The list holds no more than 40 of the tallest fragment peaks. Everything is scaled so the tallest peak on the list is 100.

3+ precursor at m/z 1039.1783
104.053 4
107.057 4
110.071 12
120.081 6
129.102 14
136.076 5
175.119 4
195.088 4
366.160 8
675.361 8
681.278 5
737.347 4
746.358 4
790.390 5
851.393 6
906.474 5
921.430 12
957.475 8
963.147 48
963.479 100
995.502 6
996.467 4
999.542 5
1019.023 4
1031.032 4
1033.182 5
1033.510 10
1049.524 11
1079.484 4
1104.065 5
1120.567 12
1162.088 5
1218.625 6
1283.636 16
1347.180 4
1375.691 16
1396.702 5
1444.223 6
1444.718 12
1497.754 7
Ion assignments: 175.119: y1 +R | 675.361: y6 | 790.390: y7 +D | 921.430: y8 +M | 1049.524: y9 +K | 1120.567: y10 +A | 1283.636: y11 +Y | 1396.702: y12 +L | 1497.754: y13 +T | 1019.023: y17²⁺ | 1104.065: y19²⁺ +AV | 1347.180: y23²⁺ | 1375.691: y24²⁺ +G | 1444.223: y25²⁺ +H | 963.147: y25³⁺ | 366.160: b3 +MPH | 681.278: b6 +GEE | 1079.484: b10 | 851.393: b15-H2O²⁺ | 1033.182: precursor-H2O³⁺ | 1033.510: precursor-NH3³⁺ | 195.088: internal-HG | 104.053: imm(M) | 110.071: imm(H) | 120.081: imm(F) | 136.076: imm(Y) | 963.479: y25³⁺ M+1 | 1444.718: y25²⁺ M+1
Call: MPHGEELDAVTFYKTLYAKMDQLGMAR (near certain, 99%)
Modified residues: none | Molecular formula: C138H215N35O41S3 | Monoisotopic mass: 3114.4977 Da | Precursor error: +4.9 ppm | Backbone bonds with an ion: 15 of 26 | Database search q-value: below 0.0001 | Organism: Akkermansia muciniphila

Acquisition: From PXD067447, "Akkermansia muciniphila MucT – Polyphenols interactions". The sample was taken from Akkermansia muciniphila ATCC BAA-835. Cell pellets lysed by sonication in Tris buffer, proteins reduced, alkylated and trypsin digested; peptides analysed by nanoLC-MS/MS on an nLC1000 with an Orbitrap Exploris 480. Conditions of this sample: strain: MucT (ATCC BAA-835); material: cells; medium: basal medium; treatment: vehicle control; time: 12 h. Proteins were proteolysed with trypsin. Data were collected with HCD fragmentation on Orbitrap Exploris 480.